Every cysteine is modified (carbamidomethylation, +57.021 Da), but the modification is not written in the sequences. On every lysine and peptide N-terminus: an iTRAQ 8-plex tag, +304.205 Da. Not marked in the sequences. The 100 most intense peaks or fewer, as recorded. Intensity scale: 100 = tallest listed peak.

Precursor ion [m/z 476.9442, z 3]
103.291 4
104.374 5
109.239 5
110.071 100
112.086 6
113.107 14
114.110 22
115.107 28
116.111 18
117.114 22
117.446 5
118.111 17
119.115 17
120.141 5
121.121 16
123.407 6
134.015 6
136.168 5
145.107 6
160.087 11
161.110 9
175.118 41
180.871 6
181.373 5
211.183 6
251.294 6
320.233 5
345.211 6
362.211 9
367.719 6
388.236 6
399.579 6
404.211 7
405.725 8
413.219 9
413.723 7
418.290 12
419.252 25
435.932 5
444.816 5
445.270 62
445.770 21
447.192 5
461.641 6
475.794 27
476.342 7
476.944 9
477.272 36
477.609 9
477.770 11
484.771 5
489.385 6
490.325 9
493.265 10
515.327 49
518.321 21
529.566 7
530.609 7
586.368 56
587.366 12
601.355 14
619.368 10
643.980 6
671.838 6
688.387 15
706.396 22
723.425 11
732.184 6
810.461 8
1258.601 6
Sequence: GGVTSHAAVVAR
Confidence in the match: confident, 99%
Elemental formula: C54[13C]7H105N20[15N]O18 | Calculated mass: 1427.8152 Da | Explained intensity: 61% | Bond coverage: 8 of 11 | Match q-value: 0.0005 | Protein match: pyruvate, phosphate dikinase (PTTT1_LOCUS15500, A0A8J9X186) | Protein positions: 341-352 | Protein's organism: Phaeodactylum tricornutum
Identified fragments: imm H (110.071), y6 (586.368), y5 (515.327), y1 (175.118), reporter (115.107), b2 (419.252), reporter (114.110), b5 (706.396), reporter (117.114), b3 (518.321), reporter (116.111), reporter (118.111), reporter (119.115), reporter (121.121), b5-H2O (688.387), reporter (113.107), b4-H2O (601.355), y6 isotope (587.366), y7 (723.425), b4 (619.368), b8(2+) (493.265), a3 (490.325), y7(2+) (362.211), precursor(3+) (476.944), b6-H2O(2+) (413.219), y8(2+) (405.725), y8 (810.461), b6-H2O(2+) isotope (413.723), imm R-NH3 (112.086)

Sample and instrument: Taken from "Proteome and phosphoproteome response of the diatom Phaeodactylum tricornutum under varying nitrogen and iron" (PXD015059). Biological source: Phaeodactylum tricornutum. The sample: material: cells. Proteins were cut into peptides with trypsin. The measurements were made on LTQ Orbitrap Velos.